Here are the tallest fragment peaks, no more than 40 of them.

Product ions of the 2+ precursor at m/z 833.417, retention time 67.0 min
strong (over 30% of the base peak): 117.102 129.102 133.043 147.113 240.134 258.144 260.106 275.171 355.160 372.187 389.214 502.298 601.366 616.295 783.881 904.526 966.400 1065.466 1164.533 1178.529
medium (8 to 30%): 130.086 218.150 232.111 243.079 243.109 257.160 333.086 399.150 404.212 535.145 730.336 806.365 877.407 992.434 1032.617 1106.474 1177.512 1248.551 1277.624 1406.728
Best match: VC(cam)GDSDKGFVVINQK, 99%
Calculated monoisotopic mass: 1664.8192 Da
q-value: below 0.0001
Source protein: T-complex protein 1 subunit zeta (Cct6a, P80317)
Location: 281-295
Fragment annotation:
389.214,y3
260.106,b2
1065.466,b10
502.298,y4
258.144,y2-NH3
129.102,y1-H2O
966.400,b9
1164.533,b11
372.187,y3-NH3
904.526,y8
601.366,y5
275.171,y2
783.881,y14++
133.043,imm C(cam)
147.113,y1
1406.728,y13
333.086,int C(cam)GD
243.109,int NQ
257.160,y2-H2O
232.111,a2
130.086,y1-NH3
1032.617,y9
1277.624,b12
Looks chimeric with: GTVC(cam)AANDFNPDADAK, 2+, precursor 833.36. Ions: y2 218.150, y4 404.212, y6 616.295, y7 730.336, y8 877.407, y9 992.434, y10 1106.474, y11 1177.512, y12 1248.551

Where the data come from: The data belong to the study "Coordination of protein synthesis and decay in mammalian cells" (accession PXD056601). Derived from Mus musculus. Digestion enzyme: trypsin. Instrument used: Orbitrap Exploris 480. Fragmentation used: HCD.